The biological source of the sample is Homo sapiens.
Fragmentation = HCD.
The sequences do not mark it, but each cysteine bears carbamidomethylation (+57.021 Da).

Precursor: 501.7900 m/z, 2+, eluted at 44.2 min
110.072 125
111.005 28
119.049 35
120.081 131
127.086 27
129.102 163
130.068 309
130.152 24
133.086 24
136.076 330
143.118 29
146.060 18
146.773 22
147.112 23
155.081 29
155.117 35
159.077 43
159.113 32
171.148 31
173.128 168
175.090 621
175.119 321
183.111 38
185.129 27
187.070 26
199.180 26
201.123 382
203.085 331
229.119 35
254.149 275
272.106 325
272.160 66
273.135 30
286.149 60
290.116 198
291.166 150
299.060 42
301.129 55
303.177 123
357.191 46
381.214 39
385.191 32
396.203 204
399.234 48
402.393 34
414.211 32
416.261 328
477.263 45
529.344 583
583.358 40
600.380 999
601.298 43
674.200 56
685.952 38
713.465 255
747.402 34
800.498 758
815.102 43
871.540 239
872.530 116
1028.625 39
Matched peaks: 175.119 y1 +R; 303.177 y2 +Q; 416.261 y3 +L; 529.344 y4 +L; 600.380 y5 +A; 713.465 y6 +L; 800.498 y7 +S; 871.540 y8 +A; 203.085 b2 +MA; 290.116 b3 +S; 286.149 y2-NH3; 399.234 y3-NH3; 583.358 y5-NH3; 272.106 b3-H2O; 385.191 b4-H2O; 175.090 a2; 159.077 int AS; 173.128 int SL-CO; 183.111 int SL-H2O; 185.129 int LA; 201.123 int SL; 254.149 int ASL-H2O; 272.160 int ASL
Potential peptides:
  MASLALLQR: 0.99
Molecular formula: C43H79N13O12S | Monoisotopic mass: 1001.5692 Da | Mass error: -3.7 ppm | Bonds covered: 8 of 8 | Order taken from the database: none